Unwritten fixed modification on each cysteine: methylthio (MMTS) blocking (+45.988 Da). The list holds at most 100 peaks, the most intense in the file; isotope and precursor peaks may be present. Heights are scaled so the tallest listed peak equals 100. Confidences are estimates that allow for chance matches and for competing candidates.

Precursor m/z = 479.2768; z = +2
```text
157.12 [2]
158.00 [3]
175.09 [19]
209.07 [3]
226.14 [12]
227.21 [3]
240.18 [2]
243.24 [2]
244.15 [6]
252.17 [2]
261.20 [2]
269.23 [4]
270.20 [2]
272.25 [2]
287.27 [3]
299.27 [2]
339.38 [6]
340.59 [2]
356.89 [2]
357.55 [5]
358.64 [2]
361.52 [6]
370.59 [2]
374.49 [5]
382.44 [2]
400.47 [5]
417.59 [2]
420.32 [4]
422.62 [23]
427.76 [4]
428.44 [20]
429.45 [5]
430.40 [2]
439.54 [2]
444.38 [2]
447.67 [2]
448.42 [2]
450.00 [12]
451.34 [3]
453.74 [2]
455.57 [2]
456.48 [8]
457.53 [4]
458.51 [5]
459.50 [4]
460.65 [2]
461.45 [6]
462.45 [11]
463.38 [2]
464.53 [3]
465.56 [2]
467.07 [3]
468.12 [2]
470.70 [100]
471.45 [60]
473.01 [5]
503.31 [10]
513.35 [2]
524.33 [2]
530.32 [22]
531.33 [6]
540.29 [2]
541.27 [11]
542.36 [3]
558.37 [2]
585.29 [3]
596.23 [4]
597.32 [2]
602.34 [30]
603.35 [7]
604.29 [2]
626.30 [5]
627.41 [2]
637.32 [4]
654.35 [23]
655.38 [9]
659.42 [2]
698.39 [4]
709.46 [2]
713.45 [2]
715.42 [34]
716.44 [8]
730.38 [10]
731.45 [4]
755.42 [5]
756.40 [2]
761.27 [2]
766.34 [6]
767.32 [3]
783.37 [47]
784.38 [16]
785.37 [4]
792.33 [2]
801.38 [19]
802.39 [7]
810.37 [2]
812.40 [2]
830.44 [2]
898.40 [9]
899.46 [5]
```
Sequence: RAAELLER
Probability correct: 0.99
Modifications: none; Molecular formula: C40H72N14O13; Calculated mass: 956.5403 Da; Precursor mass error: -1.3 ppm; Bonds covered: 7 of 7; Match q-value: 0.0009; Protein's organism: Bemisia tabaci; Neutral mass: 956.539 Da; Residues whose order the peaks leave open: none
Ions assigned: 175.09 is y_1+ +R; 530.32 is y_4+ +LLE; 730.38 is y_6+ +AE; 801.38 is y_7+ +A; 299.27 is b_3+ +RAA; 541.27 is b_5+ +EL; 654.35 is b_6+ +L; 783.37 is b_7+ +E; 157.12 is y_1-H2O+; 524.33 is b_5-NH3+; 637.32 is b_6-NH3+; 766.34 is b_7-NH3+; 755.42 is a_7+; 470.70 is prec-H2O++; 531.33 is y_4+ M+1; 542.36 is b_5+ M+1; 655.38 is b_6+ M+1; 731.45 is y_6+ M+1; 767.32 is b_7-NH3+ M+1; 802.39 is y_7+ M+1

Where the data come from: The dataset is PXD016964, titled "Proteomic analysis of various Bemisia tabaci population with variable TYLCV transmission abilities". Organism(s): Bemisia tabaci. Experimental condition: material: whole adult insects; medium: cotton seedlings. The enzyme used for digestion was trypsin. For these measurements the instrument was LTQ Orbitrap Velos. Fragments were measured at unit resolution, so match them within 0.5 m/z.